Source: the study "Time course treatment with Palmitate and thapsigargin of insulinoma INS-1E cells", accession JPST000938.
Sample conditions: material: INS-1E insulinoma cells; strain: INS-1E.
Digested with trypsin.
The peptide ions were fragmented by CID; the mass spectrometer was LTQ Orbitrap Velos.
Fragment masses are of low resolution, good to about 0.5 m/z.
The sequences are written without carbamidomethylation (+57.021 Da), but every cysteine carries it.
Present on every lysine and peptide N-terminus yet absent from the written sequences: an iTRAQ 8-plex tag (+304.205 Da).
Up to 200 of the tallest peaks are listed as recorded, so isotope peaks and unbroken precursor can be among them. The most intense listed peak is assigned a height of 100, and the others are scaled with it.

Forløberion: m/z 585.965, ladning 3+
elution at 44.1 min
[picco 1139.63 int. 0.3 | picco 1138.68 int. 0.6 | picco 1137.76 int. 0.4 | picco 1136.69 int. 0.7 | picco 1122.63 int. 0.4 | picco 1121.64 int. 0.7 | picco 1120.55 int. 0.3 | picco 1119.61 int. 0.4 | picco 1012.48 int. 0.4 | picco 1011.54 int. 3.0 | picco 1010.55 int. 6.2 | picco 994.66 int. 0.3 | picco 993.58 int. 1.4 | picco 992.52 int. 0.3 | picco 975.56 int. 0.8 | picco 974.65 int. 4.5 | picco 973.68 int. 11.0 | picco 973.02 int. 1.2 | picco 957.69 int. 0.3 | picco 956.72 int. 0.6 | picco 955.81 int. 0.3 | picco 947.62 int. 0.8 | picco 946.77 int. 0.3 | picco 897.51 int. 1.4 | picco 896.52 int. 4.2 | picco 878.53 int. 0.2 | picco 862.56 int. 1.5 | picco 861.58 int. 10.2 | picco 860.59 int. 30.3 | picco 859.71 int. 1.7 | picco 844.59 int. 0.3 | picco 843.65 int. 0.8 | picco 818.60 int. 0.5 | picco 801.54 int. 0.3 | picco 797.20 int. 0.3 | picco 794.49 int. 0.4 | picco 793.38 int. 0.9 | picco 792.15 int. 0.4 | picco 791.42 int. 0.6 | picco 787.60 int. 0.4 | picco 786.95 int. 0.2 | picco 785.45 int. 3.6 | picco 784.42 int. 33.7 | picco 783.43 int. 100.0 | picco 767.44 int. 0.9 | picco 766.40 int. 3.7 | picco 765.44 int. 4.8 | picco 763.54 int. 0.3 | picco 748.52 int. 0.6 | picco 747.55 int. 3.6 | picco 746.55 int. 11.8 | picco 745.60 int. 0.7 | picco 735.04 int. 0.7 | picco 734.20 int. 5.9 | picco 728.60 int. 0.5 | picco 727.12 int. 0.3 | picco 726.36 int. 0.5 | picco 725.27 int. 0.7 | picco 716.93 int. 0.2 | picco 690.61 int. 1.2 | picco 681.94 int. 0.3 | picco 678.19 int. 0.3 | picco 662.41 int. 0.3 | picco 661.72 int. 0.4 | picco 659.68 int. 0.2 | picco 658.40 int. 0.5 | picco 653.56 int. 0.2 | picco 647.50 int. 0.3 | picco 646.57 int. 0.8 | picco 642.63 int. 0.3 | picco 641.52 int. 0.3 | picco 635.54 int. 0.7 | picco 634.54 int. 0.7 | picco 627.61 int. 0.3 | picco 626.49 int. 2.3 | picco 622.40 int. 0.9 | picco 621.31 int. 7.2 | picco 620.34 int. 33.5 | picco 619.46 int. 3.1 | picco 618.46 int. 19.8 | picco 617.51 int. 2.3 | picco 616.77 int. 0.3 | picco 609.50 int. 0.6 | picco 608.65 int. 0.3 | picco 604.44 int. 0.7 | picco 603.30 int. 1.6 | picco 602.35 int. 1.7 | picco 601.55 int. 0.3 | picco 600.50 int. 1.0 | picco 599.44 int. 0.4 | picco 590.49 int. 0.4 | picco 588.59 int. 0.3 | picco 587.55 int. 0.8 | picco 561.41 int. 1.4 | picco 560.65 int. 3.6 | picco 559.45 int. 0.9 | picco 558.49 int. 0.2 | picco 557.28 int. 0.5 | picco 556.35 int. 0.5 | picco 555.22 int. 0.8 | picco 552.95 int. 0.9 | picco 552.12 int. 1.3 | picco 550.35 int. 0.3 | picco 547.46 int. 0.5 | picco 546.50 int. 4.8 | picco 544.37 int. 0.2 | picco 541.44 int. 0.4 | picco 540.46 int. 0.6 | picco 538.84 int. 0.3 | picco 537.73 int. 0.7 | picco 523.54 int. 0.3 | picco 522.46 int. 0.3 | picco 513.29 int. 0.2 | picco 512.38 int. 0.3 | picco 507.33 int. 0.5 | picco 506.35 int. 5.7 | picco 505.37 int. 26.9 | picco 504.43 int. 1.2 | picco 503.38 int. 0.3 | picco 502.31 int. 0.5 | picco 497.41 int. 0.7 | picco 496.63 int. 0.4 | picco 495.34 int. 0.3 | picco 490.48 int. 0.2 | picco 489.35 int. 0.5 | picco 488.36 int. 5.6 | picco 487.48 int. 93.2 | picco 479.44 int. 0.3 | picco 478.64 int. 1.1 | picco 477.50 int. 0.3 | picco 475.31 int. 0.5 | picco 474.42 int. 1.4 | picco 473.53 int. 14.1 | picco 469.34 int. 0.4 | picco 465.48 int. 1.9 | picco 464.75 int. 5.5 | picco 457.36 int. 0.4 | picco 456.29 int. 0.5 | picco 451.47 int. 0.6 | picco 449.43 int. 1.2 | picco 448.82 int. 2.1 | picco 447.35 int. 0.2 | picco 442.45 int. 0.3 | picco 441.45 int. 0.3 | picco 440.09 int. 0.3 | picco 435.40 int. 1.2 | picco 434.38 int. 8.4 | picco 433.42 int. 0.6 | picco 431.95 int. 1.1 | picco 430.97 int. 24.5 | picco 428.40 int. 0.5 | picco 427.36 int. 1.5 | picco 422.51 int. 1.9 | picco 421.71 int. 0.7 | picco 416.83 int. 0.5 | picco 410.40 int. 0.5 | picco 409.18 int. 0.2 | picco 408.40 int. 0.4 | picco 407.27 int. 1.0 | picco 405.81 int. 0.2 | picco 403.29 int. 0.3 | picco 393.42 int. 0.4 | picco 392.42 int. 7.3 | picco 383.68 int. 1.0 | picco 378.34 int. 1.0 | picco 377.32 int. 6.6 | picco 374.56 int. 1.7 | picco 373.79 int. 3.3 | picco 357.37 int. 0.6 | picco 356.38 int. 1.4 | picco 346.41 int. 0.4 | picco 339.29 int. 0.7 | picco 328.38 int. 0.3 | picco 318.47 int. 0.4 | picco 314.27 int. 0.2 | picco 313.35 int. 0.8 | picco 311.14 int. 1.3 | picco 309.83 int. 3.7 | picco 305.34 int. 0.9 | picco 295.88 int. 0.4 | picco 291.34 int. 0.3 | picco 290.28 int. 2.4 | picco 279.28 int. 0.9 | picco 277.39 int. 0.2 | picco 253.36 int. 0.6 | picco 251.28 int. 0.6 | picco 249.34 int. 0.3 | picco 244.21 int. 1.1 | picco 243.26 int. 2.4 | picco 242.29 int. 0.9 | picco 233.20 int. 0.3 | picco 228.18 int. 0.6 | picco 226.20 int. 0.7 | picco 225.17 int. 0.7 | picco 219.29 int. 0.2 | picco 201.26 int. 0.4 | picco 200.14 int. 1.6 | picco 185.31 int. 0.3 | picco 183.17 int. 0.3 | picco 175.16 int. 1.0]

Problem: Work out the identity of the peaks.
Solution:
- 290.28: y2
- 377.32: y3
- 378.34: y3 13C
- 392.42: y6²⁺
- 430.97: b5²⁺
- 434.38: b1
- 435.40: b1 13C
- 448.82: y7²⁺
- 487.48: b6²⁺
- 505.37: y4 or b2
- 618.46: b3
- 619.46: b3 13C
- 620.34: y5
- 621.31: y5 13C
- 734.20: b10²⁺
- 746.55: b4
- 747.55: b4 13C
- 765.44: y6-H2O
- 783.43: y6
- 784.42: y6 13C
- 860.59: b5
- 861.58: b5 13C
- 896.52: y7
- 897.51: y7 13C
- 973.68: b6
- 974.65: b6 13C
- 1010.55: y8
- 1011.54: y8 13C

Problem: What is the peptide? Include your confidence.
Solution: EALQNIYDQSDR
How sure: 0.99

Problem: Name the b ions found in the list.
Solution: b1, b3, b4, b5, b6 and b10.